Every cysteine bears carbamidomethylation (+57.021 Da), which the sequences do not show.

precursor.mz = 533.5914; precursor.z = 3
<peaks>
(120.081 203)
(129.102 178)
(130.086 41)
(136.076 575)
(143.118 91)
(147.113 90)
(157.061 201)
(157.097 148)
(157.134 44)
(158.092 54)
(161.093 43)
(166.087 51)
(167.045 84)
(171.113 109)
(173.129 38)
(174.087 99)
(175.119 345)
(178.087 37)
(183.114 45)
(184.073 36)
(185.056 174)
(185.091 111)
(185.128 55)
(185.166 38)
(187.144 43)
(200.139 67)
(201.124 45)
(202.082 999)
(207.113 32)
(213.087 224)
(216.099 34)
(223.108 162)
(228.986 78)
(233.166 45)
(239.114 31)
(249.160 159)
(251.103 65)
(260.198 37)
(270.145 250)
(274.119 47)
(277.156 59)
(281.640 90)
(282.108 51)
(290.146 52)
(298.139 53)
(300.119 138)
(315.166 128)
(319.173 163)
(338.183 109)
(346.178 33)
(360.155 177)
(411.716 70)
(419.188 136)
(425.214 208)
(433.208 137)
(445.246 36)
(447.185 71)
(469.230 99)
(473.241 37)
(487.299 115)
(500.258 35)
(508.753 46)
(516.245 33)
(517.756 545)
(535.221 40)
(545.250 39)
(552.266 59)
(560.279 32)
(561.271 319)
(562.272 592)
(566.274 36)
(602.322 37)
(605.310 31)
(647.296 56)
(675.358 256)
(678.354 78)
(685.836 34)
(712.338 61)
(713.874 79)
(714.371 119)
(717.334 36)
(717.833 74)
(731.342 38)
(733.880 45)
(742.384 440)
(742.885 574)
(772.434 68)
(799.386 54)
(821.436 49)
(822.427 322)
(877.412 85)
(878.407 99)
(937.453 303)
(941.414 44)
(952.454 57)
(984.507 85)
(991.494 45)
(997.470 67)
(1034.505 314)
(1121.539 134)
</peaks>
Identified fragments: nothing assigned
Peptide call: no confident match

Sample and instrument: Sample conditions: organism: Metallosphaera javensis; material: whole cells; treatment: none (host monoculture). The proteins had been digested by trypsin. Note that the data were acquired on Orbitrap Exploris 480 with HCD fragmentation.